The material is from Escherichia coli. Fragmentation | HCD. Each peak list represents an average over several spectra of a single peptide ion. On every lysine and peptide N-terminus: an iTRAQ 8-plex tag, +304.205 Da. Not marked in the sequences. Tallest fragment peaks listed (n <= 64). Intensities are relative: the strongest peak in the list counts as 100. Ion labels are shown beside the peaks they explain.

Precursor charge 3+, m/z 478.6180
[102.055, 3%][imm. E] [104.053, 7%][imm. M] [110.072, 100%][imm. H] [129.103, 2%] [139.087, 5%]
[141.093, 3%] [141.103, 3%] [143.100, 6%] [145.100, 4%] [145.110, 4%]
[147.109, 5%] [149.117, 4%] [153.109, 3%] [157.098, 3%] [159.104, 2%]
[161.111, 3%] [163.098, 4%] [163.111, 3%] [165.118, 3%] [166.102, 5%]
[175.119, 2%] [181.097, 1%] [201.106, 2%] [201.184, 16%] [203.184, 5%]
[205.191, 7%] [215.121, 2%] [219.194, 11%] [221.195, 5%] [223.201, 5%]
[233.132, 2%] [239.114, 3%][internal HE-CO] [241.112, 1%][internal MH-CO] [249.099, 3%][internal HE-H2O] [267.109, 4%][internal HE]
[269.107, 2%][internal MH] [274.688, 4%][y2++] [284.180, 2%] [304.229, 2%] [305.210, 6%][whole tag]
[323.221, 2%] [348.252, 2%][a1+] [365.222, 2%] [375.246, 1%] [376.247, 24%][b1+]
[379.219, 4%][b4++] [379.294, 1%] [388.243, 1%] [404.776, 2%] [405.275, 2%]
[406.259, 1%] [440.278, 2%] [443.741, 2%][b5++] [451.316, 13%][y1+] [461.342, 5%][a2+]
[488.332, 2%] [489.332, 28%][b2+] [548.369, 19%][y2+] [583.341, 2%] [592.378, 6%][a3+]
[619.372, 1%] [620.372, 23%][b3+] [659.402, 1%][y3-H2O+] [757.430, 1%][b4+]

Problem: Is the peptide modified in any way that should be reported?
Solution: No modification to report.

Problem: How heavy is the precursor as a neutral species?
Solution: A neutral mass of 1432.832 Da follows from (m/z − 1.00728) × 3.

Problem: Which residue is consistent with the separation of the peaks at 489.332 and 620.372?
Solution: Gap of 131.040 observed, consistent with residue mass 131.040 for methionine (M).

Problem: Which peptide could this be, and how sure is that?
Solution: ALMHEPK
How sure: confident, 99%
Close rivals: none close

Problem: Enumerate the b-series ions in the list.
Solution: b1, b2, b3, b4 and b5.

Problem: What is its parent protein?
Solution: Uncharacterized ABC transporter ATP-binding protein YadG (yadG, P36879), residues 150 to 156.